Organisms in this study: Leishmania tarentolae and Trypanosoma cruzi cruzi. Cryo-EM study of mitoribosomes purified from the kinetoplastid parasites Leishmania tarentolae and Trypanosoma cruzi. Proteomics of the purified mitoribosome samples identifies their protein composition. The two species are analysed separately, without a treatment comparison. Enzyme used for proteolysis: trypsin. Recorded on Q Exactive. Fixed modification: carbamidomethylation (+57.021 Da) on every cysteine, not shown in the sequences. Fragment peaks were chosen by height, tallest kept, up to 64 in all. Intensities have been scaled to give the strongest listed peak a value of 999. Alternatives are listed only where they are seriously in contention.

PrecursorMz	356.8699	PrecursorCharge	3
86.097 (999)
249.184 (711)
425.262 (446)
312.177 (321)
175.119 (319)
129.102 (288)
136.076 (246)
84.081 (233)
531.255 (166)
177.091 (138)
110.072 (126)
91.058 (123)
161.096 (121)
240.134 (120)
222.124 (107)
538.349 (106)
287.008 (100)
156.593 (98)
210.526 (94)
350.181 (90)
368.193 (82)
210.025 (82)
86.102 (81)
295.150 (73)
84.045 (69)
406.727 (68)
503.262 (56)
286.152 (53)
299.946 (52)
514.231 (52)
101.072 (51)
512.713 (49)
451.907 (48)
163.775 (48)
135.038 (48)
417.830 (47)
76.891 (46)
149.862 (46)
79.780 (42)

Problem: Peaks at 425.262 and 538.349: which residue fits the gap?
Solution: gap=113.087; residue=leucine or isoleucine (L/I); residue mass=113.084

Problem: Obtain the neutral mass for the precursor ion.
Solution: The neutral mass is 1067.588 Da, from (m/z − 1.00728) × 3.

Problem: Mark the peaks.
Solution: 84.045 a1, 84.081 immonium K-NH3, 86.097 immonium L/I, 101.072 immonium Q, 110.072 immonium H, 136.076 immonium Y, 156.593 y2++, 175.119 y1, 222.124 b2-H2O, 240.134 b2, 295.150 y2-NH3, 312.177 y2, 350.181 b3-H2O, 368.193 b3, 406.727 y6-NH3++, 425.262 y3, 503.262 a4, 514.231 b4-NH3, 531.255 b4, 538.349 y4

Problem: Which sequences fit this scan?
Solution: (pyro)-QKQYLLHR
Match confidence: 99%

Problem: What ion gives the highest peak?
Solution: The ion immonium L/I gives the peak at m/z 86.097; it corresponds to the immonium ion of leucine or isoleucine.

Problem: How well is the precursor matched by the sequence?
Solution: The expected m/z is 356.8698, making the error +0.2 ppm.